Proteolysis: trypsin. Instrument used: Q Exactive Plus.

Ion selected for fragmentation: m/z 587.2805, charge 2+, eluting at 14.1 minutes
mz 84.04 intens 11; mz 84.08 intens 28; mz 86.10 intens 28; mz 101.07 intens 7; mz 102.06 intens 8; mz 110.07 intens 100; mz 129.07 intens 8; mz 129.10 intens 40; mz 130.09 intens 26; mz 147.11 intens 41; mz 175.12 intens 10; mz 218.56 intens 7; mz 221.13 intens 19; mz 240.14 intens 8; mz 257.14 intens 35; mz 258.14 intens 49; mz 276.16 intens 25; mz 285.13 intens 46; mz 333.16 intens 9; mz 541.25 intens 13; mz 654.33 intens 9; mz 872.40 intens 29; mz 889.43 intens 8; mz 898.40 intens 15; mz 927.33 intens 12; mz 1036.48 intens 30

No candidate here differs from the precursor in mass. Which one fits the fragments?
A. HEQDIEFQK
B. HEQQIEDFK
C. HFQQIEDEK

(C)

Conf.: 99%
Ions assigned: {"84.04": "imm E-H2O", "84.08": "imm K-NH3", "86.10": "imm L/I", "101.07": "imm Q", "102.06": "imm E", "110.07": "imm H", "129.10": "y1-H2O", "130.09": "y1-NH3", "147.11": "y1", "257.14": "a2", "258.14": "y2-H2O", "276.16": "y2", "285.13": "b2", "541.25": "b4", "654.33": "b5", "872.40": "y7-NH3", "889.43": "y7", "898.40": "b7", "1036.48": "y8"}